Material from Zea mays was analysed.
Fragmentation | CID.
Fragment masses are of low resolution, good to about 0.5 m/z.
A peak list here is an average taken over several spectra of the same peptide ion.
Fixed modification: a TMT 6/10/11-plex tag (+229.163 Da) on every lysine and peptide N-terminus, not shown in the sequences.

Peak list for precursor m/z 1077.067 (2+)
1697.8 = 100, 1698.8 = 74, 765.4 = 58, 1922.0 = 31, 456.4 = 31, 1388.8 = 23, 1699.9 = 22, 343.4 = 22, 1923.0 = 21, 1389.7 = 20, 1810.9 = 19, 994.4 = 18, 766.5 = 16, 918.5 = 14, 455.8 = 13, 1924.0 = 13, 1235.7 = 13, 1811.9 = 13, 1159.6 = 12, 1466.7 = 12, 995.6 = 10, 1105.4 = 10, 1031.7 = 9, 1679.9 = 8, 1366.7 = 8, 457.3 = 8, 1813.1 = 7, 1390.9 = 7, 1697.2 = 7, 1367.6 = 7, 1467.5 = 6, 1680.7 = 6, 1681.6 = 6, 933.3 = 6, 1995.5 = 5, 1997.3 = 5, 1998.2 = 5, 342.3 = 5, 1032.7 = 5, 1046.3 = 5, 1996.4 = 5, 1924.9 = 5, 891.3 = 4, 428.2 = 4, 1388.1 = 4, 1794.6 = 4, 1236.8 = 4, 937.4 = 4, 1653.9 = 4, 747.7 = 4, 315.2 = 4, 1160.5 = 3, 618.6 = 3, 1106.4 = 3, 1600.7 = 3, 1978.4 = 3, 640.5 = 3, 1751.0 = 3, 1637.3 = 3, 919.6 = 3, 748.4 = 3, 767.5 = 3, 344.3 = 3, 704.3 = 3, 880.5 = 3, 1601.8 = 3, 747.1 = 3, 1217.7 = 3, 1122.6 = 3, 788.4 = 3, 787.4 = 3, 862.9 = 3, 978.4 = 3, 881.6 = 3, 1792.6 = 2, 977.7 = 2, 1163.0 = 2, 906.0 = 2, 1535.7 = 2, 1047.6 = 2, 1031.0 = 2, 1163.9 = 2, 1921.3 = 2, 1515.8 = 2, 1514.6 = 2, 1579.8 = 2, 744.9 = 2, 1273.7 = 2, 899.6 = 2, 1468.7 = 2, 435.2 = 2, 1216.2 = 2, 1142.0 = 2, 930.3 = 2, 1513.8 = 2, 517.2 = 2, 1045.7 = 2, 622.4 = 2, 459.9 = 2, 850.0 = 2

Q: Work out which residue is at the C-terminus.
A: Arginine, symbol R.

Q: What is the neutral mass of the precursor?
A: The expression (m/z − 1.00728) × 2 evaluates to 2152.119 Da.

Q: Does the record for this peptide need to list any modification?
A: Negative.

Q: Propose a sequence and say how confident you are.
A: IIPSFMLQGGDFTLGDGR - 0.99

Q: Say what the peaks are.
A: y5+ 517.2, y7+ 765.4, y8+ 880.5, y9+ 937.4, y10+ 994.4, y11+ 1122.6, y12+ 1235.7, y13+ 1366.7, y15+ 1600.7, y16+ 1697.8, y17+ 1810.9, y17++ 906.0, b1+ 343.4, b2+ 456.4, b4+ 640.5, b5+ 787.4, b6+ 918.5, b7+ 1031.7, b8+ 1159.6, b10+ 1273.7, b11+ 1388.8, b12+ 1535.7, b16+ 1922.0, y12-H2O+ 1217.7, y16-H2O+ 1679.9, b4-H2O+ 622.4, a1+ 315.2, b2+ M+1 457.3, y7+ M+1 766.5, y10+ M+1 995.6, b7+ M+1 1032.7, b8+ M+1 1160.5, y12+ M+1 1236.8, y13+ M+1 1367.6, b11+ M+1 1389.7, y15+ M+1 1601.8, y16+ M+1 1698.8, y17+ M+1 1811.9, b16+ M+1 1923.0

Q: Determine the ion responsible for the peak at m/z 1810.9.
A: The peak at m/z 1810.9 is y17+: the last 17 residues (IPSFMLQGGDFTLGDGR), charge 1+.

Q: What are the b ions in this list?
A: b1, b2, b4, b5, b6, b7, b8, b10, b11, b12 and b16.

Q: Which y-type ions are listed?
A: y5, y7, y8, y9, y10, y11, y12, y13, y15, y16 and y17.